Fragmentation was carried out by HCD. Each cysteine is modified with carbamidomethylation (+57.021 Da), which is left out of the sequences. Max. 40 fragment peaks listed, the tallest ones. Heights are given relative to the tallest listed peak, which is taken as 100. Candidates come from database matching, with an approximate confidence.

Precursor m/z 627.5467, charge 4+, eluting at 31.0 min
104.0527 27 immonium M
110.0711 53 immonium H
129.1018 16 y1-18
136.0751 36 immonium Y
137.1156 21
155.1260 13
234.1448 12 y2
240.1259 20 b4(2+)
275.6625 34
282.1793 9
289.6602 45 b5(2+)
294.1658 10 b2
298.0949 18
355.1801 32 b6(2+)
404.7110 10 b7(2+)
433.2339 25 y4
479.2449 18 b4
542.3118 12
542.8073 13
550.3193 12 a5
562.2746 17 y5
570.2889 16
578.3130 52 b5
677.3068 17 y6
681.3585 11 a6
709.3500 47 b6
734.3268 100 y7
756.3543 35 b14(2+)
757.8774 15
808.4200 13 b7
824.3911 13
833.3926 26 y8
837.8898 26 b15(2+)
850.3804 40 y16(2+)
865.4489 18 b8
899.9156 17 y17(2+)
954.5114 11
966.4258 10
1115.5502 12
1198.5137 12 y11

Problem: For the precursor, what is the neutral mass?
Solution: 2506.158 Da, obtained as 4 × (m/z − 1.00728).

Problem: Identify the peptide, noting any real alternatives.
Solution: {"RHQGVMVGMGQKDSYVGDEAQSK": 0.99}

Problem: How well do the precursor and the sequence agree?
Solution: The m/z should be 627.5496 in theory, so the error is -4.6 ppm.

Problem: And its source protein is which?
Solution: Actin, cytoplasmic 2 (ACTG1, P63261), residues 39 to 61 (not unique: other genes encoding it, 5).